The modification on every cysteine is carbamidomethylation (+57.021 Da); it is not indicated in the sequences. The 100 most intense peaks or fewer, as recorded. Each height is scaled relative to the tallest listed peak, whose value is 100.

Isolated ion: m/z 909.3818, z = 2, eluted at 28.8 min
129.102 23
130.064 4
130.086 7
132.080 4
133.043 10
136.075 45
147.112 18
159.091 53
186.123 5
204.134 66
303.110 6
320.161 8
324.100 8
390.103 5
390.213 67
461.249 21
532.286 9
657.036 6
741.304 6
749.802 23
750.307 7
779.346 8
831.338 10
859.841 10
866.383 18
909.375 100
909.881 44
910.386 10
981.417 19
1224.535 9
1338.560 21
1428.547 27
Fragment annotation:
147.112: y1 +K
204.134: y2 +G
390.213: y3 +W
461.249: y4 +A
532.286: y5 +A
779.346: y7 +SC
866.383: y8 +S
981.417: y9 +D
1224.535: y11 +DK
1338.560: y12 +N
749.802: y13++ +C
831.338: y14++ +Y
859.841: y15++ +G
320.161: b3 +VGY
1428.547: b13
130.086: y1-NH3
186.123: y2-H2O
741.304: y13-NH3++
129.102: a2
909.375: precursor++
303.110: int(CAA)
324.100: int(YC)
133.043: imm C(cam)
136.075: imm Y
159.091: imm W
750.307: y13++ 13C
909.881: precursor++ 13C
910.386: precursor++ 13C2
Likeliest peptide: VGYCNDKDSSCAAWGK
P(correct): 0.99
PTMs: only the fixed ones; Theoretical neutral mass: 1816.7509 Da; Precursor error: -1.0 ppm; Explained intensity: 97%; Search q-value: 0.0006; Measured neutral mass: 1816.749 Da; Peptide ends: one end was not made by the enzyme; Order not fixed by the main ion series: D6-K7, S10-C11

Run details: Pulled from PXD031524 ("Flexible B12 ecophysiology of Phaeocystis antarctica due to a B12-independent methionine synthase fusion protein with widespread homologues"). In terms of species, the sample is from Phaeocystis antarctica. Protein cleavage by trypsin. Analysis was carried out on Q Exactive.